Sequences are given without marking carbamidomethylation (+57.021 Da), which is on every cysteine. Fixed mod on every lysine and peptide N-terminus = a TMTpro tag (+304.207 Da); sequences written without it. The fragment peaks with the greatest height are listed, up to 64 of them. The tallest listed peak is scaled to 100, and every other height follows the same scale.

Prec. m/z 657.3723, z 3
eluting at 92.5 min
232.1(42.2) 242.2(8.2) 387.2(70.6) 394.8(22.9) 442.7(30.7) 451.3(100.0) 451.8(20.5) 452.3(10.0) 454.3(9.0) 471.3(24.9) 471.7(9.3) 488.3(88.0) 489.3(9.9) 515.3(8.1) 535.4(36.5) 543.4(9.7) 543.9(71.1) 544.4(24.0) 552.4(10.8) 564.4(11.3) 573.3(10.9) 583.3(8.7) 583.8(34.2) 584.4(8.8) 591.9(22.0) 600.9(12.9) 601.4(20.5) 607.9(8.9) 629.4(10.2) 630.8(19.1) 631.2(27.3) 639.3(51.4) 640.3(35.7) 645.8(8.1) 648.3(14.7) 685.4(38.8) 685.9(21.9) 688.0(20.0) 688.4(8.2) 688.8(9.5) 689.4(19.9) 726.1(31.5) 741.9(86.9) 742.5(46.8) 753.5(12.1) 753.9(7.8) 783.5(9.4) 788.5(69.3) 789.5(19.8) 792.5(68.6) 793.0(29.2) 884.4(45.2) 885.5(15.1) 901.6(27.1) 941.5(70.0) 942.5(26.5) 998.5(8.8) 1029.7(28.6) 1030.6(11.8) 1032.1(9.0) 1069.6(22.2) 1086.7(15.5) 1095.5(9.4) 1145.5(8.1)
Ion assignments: 387.2: y3; 442.7: y8^2+; 471.7: y9^2+; 488.3: y4; 489.3: y4 isotope; 535.4: y10^2+; 543.9: b7^2+; 591.9: y11^2+; 601.4: y5; 685.4: b10^2+; 689.4: b3; 741.9: b11^2+; 783.5: b12-H2O^2+; 788.5: b4; 789.5: b4 isotope; 792.5: b12^2+; 884.4: y8; 885.5: y8 isotope; 901.6: b5; 941.5: y9; 942.5: y9 isotope; 1029.7: b6; 1030.6: b6 isotope; 1069.6: y10; 1086.7: b7
Likeliest peptide: VVWVLQGPDAITPDR
Est. probability: 0.99
Mods: only the fixed ones
Calculated monoisotopic mass: 1969.0958 Da
Precursor error: -0.3 ppm
Matched intensity: 55%
Bonds covered: 8 of 14
Residues whose order the peaks leave open: V1-W3, P8-A10, P13-R15

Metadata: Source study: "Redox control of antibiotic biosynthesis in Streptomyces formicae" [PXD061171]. The sample was obtained from Streptomyces formicae. Sample conditions: material: whole-cell biomass; medium: SFM agar; time: 5 days growth. Proteins were cut into peptides with trypsin. Instrument and fragmentation method: Orbitrap Eclipse, CID. Fragments were measured at unit resolution, so match them within 0.5 m/z.